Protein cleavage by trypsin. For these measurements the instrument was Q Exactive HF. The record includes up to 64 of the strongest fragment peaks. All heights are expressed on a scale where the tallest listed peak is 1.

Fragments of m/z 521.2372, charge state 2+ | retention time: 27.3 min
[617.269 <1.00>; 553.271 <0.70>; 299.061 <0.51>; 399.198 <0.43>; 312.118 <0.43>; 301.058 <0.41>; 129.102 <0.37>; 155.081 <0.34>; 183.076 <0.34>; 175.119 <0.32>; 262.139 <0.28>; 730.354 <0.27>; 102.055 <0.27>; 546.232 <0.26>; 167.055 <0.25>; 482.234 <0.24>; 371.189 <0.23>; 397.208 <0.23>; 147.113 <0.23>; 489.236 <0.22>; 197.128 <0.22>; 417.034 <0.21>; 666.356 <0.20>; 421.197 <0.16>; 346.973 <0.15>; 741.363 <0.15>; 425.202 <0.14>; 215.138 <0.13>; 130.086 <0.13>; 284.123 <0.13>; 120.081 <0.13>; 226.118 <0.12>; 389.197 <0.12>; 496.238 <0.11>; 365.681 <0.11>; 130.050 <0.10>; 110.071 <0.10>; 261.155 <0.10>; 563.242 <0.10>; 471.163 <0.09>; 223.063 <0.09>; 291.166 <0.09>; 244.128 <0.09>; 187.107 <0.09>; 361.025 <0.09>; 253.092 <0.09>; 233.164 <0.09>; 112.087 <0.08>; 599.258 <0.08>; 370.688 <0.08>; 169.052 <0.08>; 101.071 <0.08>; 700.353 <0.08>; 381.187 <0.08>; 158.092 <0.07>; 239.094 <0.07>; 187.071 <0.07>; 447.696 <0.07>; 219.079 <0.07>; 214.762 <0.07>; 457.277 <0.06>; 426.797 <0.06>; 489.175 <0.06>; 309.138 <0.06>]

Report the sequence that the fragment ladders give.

The uncharged mass of the precursor at m/z 521.2372 (2+) is 1040.460 Da.

Stepping through the y ions from the C-terminus, beginning from water plus a proton (19.018):
y1 147.113: +128.095 = K
y2 262.139: +115.026 = D
y3 399.198: +137.059 = H
y4 546.232: +147.034 = M(+15.99)
y5 617.269: +71.037 = A
y6 730.354: +113.085 = L/I
From the final y ion to the full peptide (MH+): 311.11 = unidentified residues

From the N-terminus, the b series, with one proton (1.007) as its origin:
b(n) 183.076: +182.069 = unidentified residues
b(n) 312.118: +129.042 = E
b(n) 425.202: +113.084 = L/I
b(n) 496.238: +71.036 = A

The steps fix [182.069 Da]ELAM(ox)HDK, where a mass stands for residues that they leave open. L is written for L/I.

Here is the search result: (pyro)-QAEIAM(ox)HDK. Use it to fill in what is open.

182.069 Da is (pyro)-QA, whose residues add up to 182.069.
The whole peptide comes to 1040.460 Da, against 1040.460 measured.

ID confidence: 99%
Peak assignments: 101.071 immonium Q | 102.055 immonium E | 110.071 immonium H | 129.102 y(1)-H2O | 130.086 y(1)-NH3 | 147.113 y(1) | 155.081 a(2) | 183.076 b(2) | 219.079 int AM(ox) | 244.128 y(2)-H2O | 253.092 int HD | 262.139 y(2) | 284.123 a(3) | 309.138 y(5)^2 | 312.118 b(3) | 365.681 y(6)^2 | 381.187 y(3)-H2O | 397.208 a(4) | 399.198 y(3) | 421.197 y(7)-H2O^2 | 425.202 b(4) | 471.163 int AM(ox)HD | 482.234 y(4)-CH4SO | 489.236 precursor-CH4SO^2 | 496.238 b(5) | 546.232 y(4) | 553.271 y(5)-CH4SO | 599.258 y(5)-H2O | 617.269 y(5) | 666.356 y(6)-CH4SO | 730.354 y(6)